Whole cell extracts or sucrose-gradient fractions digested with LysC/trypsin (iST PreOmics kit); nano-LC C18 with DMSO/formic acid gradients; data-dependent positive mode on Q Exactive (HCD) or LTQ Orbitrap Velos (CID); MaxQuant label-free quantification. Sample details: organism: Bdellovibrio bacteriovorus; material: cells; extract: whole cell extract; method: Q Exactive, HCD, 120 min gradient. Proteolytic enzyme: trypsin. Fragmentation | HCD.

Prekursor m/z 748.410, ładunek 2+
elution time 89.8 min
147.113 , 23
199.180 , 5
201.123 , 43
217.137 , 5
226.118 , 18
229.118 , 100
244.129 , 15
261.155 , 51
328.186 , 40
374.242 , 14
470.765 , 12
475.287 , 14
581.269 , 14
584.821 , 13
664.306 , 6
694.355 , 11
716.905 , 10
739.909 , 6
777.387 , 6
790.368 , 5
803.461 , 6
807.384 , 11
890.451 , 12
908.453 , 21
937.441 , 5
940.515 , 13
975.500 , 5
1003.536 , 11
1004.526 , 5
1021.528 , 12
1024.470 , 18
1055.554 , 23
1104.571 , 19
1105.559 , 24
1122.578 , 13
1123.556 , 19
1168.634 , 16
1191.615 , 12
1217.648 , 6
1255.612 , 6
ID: DLVIDHNTITINK, 99%
Calculated mass: 1494.8042 Da | Matched intensity: 72% | Bond coverage: 10 of 12 | Source protein: Cell shape-determining protein MreC (B9G79_06970, A0A1Z3N773) | Species: Bdellovibrio bacteriovorus | Residues the ladder does not order: D1-L2, N7-T8
Assigned peaks:
147.113 , 23 (y1)
199.180 , 5 (unknown)
201.123 , 43 (a2)
217.137 , 5 (unknown)
226.118 , 18 (unknown)
229.118 , 100 (b2)
244.129 , 15 (y2-NH3)
261.155 , 51 (y2)
328.186 , 40 (b3)
374.242 , 14 (y3)
470.765 , 12 (y8++)
475.287 , 14 (y4)
581.269 , 14 (unknown)
584.821 , 13 (y10++)
664.306 , 6 (unknown)
694.355 , 11 (unknown)
716.905 , 10 (unknown)
739.909 , 6 (unknown)
777.387 , 6 (unknown)
790.368 , 5 (b7-NH3)
803.461 , 6 (y7)
807.384 , 11 (unknown)
890.451 , 12 (unknown)
908.453 , 21 (b8)
937.441 , 5 (unknown)
940.515 , 13 (y8)
975.500 , 5 (unknown)
1003.536 , 11 (unknown)
1004.526 , 5 (unknown)
1021.528 , 12 (b9)
1024.470 , 18 (unknown)
1055.554 , 23 (y9)
1104.571 , 19 (b10-H2O)
1105.559 , 24 (b10-NH3)
1122.578 , 13 (b10)
1123.556 , 19 (unknown)
1168.634 , 16 (y10)
1191.615 , 12 (unknown)
1217.648 , 6 (b11-H2O)
1255.612 , 6 (unknown)